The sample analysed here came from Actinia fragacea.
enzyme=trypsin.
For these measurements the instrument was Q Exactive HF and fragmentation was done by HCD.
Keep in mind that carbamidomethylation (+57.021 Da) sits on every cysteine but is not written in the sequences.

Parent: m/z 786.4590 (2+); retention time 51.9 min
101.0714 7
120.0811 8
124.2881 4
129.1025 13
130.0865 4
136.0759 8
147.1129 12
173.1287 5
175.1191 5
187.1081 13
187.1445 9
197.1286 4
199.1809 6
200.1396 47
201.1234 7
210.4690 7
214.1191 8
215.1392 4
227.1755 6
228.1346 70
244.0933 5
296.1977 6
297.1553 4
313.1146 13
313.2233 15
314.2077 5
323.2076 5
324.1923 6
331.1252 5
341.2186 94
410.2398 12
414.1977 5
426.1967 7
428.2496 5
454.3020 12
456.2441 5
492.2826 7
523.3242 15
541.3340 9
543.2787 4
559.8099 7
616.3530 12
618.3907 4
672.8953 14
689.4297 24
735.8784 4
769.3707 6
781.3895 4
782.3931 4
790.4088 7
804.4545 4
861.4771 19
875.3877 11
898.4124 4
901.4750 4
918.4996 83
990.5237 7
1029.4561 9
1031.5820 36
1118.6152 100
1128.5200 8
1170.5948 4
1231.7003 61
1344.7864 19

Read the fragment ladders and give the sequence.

Converting the precursor at m/z 786.4590 (2+) to neutral mass gives 1570.903 Da.

y ions in order from the C-terminus, measured from water plus a proton (19.018):
y1 147.1129: +128.0951 = K
y 618.3907: +471.2778 = a gap, left open
y 689.4297: +71.0390 = A
y 804.4545: +115.0248 = D
y 861.4771: +57.0226 = G
y 918.4996: +57.0225 = G
y 1031.5820: +113.0824 = L/I
y 1118.6152: +87.0332 = S
y 1231.7003: +113.0851 = L/I
y 1344.7864: +113.0861 = L/I
Intact peptide (MH+) less the final y ion: 227.12 = a mass that would fit A + R, or L/I + N, or Q + V

b ladder (N-terminus first), start = proton (1.007):
b2 228.1346: +227.1273 = a mass that would fit A + R, or L/I + N, or Q + V
b3 341.2186: +113.0840 = L/I
b4 454.3020: +113.0834 = L/I
b5 541.3340: +87.0320 = S

These singly charged ions give only part of the sequence: [gap 227.1273]LLSLGGDA[gap 471.2778]K. Each L may be isoleucine.

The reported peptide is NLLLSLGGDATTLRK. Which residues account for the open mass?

- NL: calculated 227.127, observed 227.1273
- TTLR: calculated 471.281, observed 471.2778
Its calculated mass is 1570.904 Da, and the precursor gives 1570.903.

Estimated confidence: near certain
Peak labels: {"y1-H2O": 129.1025, "y1-NH3": 130.0865, "y1": 147.1129, "internal LS-CO": 173.1287, "internal TL-CO": 187.1445, "internal TL-H2O": 197.1286, "internal LL-CO": 199.1809, "a2": 200.1396, "internal LS": 201.1234, "internal TL": 215.1392, "internal LL": 227.1755, "b2": 228.1346, "internal GDA": 244.0933, "internal LLS-H2O": 296.1977, "a3": 313.2233, "internal LLS": 314.2077, "b3-H2O": 323.2076, "b3-NH3": 324.1923, "b3": 341.2186, "b4": 454.3020, "b5-H2O": 523.3242, "b5": 541.3340, "y11++": 559.8099, "y12++": 616.3530, "y5": 618.3907, "y13++": 672.8953, "y6": 689.4297, "y7": 804.4545, "y8": 861.4771, "y9-NH3": 901.4750, "y9": 918.4996, "y10": 1031.5820, "y11": 1118.6152, "y12": 1231.7003, "y13": 1344.7864}